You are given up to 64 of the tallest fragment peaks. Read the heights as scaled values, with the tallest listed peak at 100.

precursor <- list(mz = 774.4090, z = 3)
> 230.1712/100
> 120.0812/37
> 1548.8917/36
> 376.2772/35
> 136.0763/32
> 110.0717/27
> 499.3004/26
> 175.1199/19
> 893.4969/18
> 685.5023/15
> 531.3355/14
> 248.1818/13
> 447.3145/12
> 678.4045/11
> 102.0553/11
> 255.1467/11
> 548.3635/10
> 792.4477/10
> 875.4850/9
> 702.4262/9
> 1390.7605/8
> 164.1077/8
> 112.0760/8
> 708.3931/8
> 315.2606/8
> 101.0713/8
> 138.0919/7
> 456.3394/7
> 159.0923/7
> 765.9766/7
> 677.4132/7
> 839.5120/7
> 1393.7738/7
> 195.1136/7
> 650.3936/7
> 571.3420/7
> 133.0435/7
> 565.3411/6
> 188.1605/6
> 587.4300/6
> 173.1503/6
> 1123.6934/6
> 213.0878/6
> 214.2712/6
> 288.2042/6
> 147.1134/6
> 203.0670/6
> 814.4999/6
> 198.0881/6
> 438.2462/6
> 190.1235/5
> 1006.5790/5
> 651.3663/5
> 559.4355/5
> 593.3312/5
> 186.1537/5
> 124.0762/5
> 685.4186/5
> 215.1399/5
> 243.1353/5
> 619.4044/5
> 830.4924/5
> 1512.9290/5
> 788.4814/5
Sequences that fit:
1. (tmt)-STLFNTLLESDYC(cam)TAK(tmt)	firm
Elemental formula: C97[13C]8H167N21[15N]2O33S
Theoretical neutral mass: 2320.2026 Da
Backbone bonds with an ion: 9 of 15
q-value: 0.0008
Organism: Homo sapiens
Observed mass: 2320.205 Da
Peak assignments: imm(E) 102.0553 | imm(F) 120.0812 | imm(C(cam)) 133.0435 | imm(Y) 136.0763 | intact tag 230.1712 | y1 376.2772 | y2 447.3145 | b3 531.3355 | y3 548.3635 | b4 678.4045 | y4 708.3931 | b5 792.4477 | b6-H2O 875.4850 | b6 893.4969 | b7 1006.5790

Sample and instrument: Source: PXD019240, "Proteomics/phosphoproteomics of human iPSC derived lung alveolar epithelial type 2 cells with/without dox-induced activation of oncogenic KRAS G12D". The analysed material came from Homo sapiens. The sample: strain: iPSC line with NKX2-1 GFP and SFTPC tdTomato reporters; material: iPSC-derived alveolar epithelial type 2 cells; genotype: doxycycline-inducible KRAS G12D in AAVS1; extract: whole proteome; tmt mix: doxycycline vs vehicle. Proteolysis: trypsin. Spectra were acquired on Q Exactive HF-X. These are deconvoluted peaks, so an ion of higher charge, the precursor included, can appear at its 1+ m/z.